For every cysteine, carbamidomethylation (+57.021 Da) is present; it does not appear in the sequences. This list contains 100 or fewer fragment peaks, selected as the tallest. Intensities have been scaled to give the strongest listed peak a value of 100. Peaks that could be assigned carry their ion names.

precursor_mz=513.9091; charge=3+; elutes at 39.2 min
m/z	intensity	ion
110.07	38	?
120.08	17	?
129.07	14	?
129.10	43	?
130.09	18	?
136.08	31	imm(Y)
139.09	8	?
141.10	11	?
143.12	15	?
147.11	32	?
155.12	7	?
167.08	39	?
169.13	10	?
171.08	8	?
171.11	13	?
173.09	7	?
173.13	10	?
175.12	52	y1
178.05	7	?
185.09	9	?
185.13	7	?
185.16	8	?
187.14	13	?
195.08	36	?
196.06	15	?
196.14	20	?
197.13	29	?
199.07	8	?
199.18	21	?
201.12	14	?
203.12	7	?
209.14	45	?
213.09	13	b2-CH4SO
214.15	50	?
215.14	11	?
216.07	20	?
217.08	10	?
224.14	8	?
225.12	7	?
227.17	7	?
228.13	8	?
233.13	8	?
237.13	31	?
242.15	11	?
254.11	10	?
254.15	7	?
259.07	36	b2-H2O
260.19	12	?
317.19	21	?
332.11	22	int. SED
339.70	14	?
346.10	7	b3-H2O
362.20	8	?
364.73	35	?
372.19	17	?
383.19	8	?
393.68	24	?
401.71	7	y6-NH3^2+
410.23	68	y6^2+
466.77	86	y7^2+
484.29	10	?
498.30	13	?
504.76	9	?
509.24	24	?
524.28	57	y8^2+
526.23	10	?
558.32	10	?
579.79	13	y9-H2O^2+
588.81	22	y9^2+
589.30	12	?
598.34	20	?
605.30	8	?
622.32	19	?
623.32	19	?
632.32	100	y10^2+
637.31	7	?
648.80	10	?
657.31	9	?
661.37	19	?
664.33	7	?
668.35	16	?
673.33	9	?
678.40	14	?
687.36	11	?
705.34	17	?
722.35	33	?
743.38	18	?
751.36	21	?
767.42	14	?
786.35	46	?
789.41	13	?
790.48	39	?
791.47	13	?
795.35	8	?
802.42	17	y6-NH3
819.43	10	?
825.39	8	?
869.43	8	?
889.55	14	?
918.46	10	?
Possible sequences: {"EM[+15.9949]SEDLPYEVRR": 0.99}
Modifications: oxidation on M2 | Formula: C64H102N18O24S | Share of listed intensity explained: 28% | Bond coverage: 6 of 11 | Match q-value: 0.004 | Taxon: Mus musculus | Neutral mass: 1538.705 Da
Probably mixed in: HVVFGQVIK (2+, m/z 513.81): y1 147.11, b2 237.13, y2 260.19, b6 668.35, b7 767.42, y7 790.48, y8 889.55

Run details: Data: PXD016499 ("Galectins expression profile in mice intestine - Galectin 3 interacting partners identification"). Sample from Mus musculus. The sample: strain: C57BL/6; material: jejunum enterocytes. The sample was digested using trypsin. The experiment used HCD for fragmentation.